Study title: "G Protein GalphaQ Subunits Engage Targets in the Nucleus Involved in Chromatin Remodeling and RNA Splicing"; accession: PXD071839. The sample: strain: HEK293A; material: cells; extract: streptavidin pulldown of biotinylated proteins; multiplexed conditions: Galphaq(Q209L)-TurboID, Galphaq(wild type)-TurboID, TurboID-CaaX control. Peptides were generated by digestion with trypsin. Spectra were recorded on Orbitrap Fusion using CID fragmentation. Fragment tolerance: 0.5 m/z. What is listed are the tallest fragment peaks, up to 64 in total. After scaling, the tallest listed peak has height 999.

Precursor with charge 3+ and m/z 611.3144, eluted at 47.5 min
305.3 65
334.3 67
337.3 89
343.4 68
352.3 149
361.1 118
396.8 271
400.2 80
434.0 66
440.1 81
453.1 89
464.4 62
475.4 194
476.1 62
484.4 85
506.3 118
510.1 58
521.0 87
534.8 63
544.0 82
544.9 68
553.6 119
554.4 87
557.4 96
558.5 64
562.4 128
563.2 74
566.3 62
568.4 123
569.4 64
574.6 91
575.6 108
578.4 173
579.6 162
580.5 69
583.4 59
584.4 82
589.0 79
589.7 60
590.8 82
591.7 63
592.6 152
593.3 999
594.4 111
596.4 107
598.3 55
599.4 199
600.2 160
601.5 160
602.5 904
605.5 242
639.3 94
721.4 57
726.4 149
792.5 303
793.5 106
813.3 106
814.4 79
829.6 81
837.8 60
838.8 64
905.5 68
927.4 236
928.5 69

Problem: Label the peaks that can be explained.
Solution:
440.1,y3
639.3,y5
726.4,y6
813.3,y7
927.4,y8
464.4,y8 2+
521.0,y9 2+
506.3,b2
593.3,b3
721.4,b4
792.5,b5
905.5,b6
829.6,b13 2+
605.5,precursor-H2O 3+
594.4,b3 M+1
793.5,b5 M+1
928.5,y8 M+1

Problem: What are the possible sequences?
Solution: [TMTpro]-SNSQALNSSAQQHR
Match confidence: 0.99